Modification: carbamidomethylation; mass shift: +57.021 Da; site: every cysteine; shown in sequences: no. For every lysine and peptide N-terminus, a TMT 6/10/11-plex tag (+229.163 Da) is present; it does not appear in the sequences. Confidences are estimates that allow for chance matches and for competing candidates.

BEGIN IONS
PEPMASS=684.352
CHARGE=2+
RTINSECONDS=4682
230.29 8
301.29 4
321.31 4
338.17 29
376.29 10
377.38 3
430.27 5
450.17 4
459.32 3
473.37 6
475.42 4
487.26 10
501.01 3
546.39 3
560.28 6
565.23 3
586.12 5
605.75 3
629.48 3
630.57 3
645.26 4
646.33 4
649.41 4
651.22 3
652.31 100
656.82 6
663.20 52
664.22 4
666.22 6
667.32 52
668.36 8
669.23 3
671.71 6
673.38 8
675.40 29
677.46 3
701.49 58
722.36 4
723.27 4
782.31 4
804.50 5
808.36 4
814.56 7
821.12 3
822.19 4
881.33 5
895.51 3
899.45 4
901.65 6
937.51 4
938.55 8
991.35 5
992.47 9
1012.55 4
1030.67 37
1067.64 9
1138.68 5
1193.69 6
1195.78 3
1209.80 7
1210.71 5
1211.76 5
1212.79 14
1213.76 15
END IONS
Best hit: AGEVDLSQ(deam)YR (firm, 98%)
Modifications: deamidation on Q8; Formula: C56[13C]4H95N14[15N]O21; Theoretical neutral mass: 1366.6931 Da; Share of listed intensity explained: 44%; Bond coverage: 7 of 9; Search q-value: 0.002; From protein: Brix domain (PAPYR_10526, A0ABQ8U9Y7); Residues: 214-223; Protein's organism: Paratrimastix pyriformis; Measured neutral mass: 1366.689 Da
Identified fragments:
301.29 b1
321.31 y2-NH3
338.17 y2
459.32 a3
487.26 b3
649.41 y5-H2O
667.32 y5
668.36 y5 isotope
673.38 a5
675.40 precursor-H2O++
701.49 b5
814.56 b6
901.65 b7
992.47 y8-H2O
1012.55 b8-H2O
1030.67 b8
1067.64 y9
1193.69 b9

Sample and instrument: This sample is of Paratrimastix pyriformis origin. Experimental condition: material: cells; tmt channels: differential centrifugation subcellular fractions (LOPIT). Enzyme used for proteolysis: trypsin. Mass spectrometer Orbitrap Fusion, fragmentation CID. Fragment m/z values are accurate only to about 0.5.